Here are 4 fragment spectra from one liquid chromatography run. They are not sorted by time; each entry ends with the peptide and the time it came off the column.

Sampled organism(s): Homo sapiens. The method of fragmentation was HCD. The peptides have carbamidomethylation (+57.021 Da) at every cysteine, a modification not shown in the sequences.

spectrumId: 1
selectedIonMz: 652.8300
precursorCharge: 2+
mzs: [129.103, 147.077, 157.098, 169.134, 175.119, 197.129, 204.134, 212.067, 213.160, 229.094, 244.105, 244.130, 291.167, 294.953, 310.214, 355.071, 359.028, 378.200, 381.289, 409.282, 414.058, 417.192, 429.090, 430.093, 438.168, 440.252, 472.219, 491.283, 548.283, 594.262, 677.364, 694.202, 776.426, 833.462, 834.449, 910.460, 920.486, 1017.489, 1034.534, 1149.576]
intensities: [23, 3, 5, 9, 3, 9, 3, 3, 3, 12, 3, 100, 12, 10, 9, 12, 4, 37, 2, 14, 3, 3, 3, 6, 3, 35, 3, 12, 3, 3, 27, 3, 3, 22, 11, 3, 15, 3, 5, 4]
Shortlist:
  GVNNSGVWISSGK [probable]
Fragment matches:
  204.134 y2 +GK
  291.167 y3 +S
  378.200 y4 +S
  491.283 y5 +I
  677.364 y6 +W
  776.426 y7 +V
  833.462 y8 +G
  920.486 y9 +S
  1034.534 y10 +N
  157.098 b2 +GV
  472.219 b5 +NNS
  1017.489 y10-NH3
  129.103 a2
  244.130 internal SGV
Recorded at 34.2 min

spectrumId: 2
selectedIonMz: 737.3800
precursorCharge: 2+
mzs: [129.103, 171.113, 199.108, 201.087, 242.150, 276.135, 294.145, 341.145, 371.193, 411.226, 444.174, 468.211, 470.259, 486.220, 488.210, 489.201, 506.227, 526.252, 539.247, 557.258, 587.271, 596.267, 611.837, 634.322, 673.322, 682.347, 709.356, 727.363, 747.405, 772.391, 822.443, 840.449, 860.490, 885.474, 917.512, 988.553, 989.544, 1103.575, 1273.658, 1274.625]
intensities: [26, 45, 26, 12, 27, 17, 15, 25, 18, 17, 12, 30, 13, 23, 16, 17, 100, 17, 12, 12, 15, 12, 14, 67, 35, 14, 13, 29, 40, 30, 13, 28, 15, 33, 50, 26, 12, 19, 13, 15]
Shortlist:
  LGAEDAGLLKPDQF [probable]
Fragment matches:
  294.145 y2 +QF
  506.227 y4 +PD
  634.322 y5 +K
  747.405 y6 +L
  860.490 y7 +L
  917.512 y8 +G
  988.553 y9 +A
  1103.575 y10 +D
  171.113 b2 +LG
  242.150 b3 +A
  371.193 b4 +E
  486.220 b5 +D
  557.258 b6 +A
  727.363 b8 +GL
  840.449 b9 +L
  276.135 y2-H2O
  489.201 y4-NH3
  468.211 b5-H2O
  539.247 b6-H2O
  596.267 b7-H2O
  709.356 b8-H2O
  822.443 b9-H2O
  201.087 internal AE
  341.145 internal PDQ
Recorded at 45.7 min

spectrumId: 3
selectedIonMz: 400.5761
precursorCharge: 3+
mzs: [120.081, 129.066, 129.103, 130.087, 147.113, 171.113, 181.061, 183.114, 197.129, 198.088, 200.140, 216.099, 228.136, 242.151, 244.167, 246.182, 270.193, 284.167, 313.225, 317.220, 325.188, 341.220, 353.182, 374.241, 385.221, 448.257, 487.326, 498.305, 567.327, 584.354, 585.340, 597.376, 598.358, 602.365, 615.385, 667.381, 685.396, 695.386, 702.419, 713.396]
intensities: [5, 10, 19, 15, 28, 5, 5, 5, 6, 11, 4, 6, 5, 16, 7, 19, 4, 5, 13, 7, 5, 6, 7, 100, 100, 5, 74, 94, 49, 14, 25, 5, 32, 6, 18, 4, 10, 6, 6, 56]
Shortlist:
  RLDLSQLGAVK [confident]
Fragment matches:
  147.113 y1 +K
  246.182 y2 +V
  317.220 y3 +A
  374.241 y4 +G
  487.326 y5 +L
  244.167 y5++
  615.385 y6 +Q
  702.419 y7 +S
  270.193 b2 +RL
  385.221 b3 +D
  498.305 b4 +L
  585.340 b5 +S
  713.396 b6 +Q
  129.103 y1-H2O
  130.087 y1-NH3
  598.358 y6-NH3
  685.396 y7-NH3
  567.327 b5-H2O
  284.167 b5-H2O++
  695.386 b6-H2O
  129.066 internal GA
  171.113 internal LG
  198.088 internal SQ-H2O
  216.099 internal SQ
  228.136 internal GAV
  242.151 internal QL
  341.220 internal LGAV
Recorded at 40.0 min

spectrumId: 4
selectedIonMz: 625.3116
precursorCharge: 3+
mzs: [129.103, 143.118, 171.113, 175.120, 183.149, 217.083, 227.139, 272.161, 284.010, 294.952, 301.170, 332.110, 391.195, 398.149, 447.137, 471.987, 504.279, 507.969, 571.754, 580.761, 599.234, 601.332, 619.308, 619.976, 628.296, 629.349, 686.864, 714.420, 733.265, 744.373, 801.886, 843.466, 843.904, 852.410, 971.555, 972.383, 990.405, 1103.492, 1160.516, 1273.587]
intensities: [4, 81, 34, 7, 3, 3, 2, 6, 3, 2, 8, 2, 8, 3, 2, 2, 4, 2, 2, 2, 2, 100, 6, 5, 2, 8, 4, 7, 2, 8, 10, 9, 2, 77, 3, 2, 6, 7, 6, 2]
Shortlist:
  AVTDDDTGQKEIPISER [confident]
Fragment matches:
  175.120 y1 +R
  391.195 y3 +SE
  504.279 y4 +I
  601.332 y5 +P
  301.170 y5++
  714.420 y6 +I
  843.466 y7 +E
  971.555 y8 +K
  629.349 y11++ +TGQ
  686.864 y12++ +D
  744.373 y13++ +D
  801.886 y14++ +D
  852.410 y15++ +T
  171.113 b2 +AV
  272.161 b3 +T
  1160.516 b11
  580.761 b11++
  1273.587 b12 +I
  843.904 y15-NH3++
  599.234 b6-H2O
  571.754 b11-H2O++
  628.296 b12-H2O++
  143.118 a2
  619.308 p-H2O+++
  217.083 internal TD
  332.110 internal TDD
  447.137 internal TDDD
Recorded at 29.2 min